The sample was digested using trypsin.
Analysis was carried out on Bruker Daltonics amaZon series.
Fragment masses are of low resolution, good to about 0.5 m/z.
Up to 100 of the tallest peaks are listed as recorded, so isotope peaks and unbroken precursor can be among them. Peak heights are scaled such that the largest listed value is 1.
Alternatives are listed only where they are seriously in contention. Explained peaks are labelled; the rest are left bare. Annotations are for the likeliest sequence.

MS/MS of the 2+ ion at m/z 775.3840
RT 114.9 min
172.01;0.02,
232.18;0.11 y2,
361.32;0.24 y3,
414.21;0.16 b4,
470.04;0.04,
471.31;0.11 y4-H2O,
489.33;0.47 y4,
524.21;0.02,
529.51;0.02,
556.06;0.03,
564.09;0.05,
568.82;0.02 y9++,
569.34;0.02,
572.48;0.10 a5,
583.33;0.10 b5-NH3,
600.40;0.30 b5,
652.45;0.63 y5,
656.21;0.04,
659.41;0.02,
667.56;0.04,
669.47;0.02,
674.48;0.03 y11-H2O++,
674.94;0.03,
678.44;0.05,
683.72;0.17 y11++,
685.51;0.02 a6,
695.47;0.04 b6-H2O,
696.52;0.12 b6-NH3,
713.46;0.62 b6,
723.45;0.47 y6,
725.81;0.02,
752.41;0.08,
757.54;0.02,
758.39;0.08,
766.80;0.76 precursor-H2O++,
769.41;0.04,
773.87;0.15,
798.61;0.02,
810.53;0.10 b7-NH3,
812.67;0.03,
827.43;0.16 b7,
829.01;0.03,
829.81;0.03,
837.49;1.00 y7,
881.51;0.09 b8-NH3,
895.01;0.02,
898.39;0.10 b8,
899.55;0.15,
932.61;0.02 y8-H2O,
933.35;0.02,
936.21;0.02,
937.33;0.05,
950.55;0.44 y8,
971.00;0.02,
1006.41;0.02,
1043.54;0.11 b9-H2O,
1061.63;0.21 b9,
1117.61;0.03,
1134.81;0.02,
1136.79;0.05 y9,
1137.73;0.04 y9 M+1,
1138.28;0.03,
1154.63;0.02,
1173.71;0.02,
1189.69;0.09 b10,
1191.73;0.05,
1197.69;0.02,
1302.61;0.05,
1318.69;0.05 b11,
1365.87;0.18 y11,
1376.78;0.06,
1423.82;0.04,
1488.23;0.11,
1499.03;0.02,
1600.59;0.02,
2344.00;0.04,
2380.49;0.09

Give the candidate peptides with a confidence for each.
AINDWINAYQEGR
Reliability: 0.99

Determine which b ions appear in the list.
b4, b5, b6, b7, b8, b9, b10 and b11.

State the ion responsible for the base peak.
The ion observed at m/z 837.49 is y7. It represents the last 7 residues (NAYQEGR), charge 1+.